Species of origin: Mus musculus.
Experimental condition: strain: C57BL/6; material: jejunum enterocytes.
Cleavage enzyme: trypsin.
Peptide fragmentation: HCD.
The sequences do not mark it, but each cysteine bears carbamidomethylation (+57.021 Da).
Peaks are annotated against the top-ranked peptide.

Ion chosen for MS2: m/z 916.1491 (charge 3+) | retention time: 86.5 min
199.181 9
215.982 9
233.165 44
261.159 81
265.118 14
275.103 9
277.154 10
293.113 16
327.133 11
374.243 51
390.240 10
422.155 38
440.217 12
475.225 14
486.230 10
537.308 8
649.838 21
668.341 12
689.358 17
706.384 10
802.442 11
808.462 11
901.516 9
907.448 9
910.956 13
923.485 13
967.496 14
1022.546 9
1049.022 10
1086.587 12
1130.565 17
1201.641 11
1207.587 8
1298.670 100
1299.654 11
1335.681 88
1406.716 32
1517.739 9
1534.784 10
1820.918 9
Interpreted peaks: y11 1335.681, b2 261.159, b3 374.243, a2 233.165, y12 1406.716, y19++ 1130.565, y17++ 967.496, y7 923.485, y16++ 910.956, y11++ 668.341, internal IYY 440.217, y6 808.462, internal YY 327.133, internal IY 277.154, y18++ 1049.022, internal LIY 390.240, y13 1534.784, y8 1022.546, y13-NH3 1517.739, y16 1820.918, internal FLIY 537.308
Putative peptide: LFLIYYISAQQAPSEVDLEQYKK, confident, 99%
Mods: none
Molecular formula: C129H196N28O38
Calculated mass: 2745.4265 Da
Error: -0.4 ppm
Backbone bonds with an ion: 12 of 22
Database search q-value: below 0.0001
Protein: Sec1 family domain-containing protein 1 (Scfd1, Q8BRF7)
Residues: 453-475
Species: Mus musculus
Observed mass: 2745.425 Da
Residues the ladder does not order: L1-F2, S8-Q10, P13-E15, L18-K23